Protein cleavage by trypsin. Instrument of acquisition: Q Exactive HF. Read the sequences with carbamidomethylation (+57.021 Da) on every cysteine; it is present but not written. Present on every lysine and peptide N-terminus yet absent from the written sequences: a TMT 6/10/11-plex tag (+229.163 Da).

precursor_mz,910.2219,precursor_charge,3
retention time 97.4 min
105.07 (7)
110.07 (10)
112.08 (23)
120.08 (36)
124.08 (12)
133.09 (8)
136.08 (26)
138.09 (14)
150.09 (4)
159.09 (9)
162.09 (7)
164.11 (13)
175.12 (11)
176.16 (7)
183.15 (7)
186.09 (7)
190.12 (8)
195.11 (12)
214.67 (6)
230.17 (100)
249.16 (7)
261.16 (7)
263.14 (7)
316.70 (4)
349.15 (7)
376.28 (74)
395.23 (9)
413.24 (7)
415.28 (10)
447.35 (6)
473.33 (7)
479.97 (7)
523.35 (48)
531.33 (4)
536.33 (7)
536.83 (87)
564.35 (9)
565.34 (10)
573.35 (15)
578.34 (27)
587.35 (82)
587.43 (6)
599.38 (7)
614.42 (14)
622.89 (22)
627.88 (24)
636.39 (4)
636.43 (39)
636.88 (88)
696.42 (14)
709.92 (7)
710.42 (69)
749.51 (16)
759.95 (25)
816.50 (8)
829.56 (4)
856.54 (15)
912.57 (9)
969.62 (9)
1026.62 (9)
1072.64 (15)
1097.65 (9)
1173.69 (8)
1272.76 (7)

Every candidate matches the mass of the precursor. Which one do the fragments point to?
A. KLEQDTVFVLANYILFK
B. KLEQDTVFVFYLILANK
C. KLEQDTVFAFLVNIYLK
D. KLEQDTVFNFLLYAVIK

KLEQDTVFVLANYILFK, candidate A.

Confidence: high, 99%
Fragment annotation: 376.28 -> y1 | 523.35 -> y2 | 636.43 -> y3 | 749.51 -> y4 | 912.57 -> y5 | 1026.62 -> y6 | 1097.65 -> y7 | 587.43 -> b1 | 829.56 -> b3 | 415.28 -> b3^2 | 1072.64 -> b5 | 536.83 -> b5^2 | 1173.69 -> b6 | 587.35 -> b6^2 | 1272.76 -> b7 | 636.88 -> b7^2 | 710.42 -> b8^2 | 759.95 -> b9^2 | 816.50 -> b10^2 | 578.34 -> b6-H2O^2 | 627.88 -> b7-H2O^2 | 186.09 -> int AN | 261.16 -> int LF | 349.15 -> int ANY | 120.08 -> immonium F | 136.08 -> immonium Y | 230.17 -> whole tag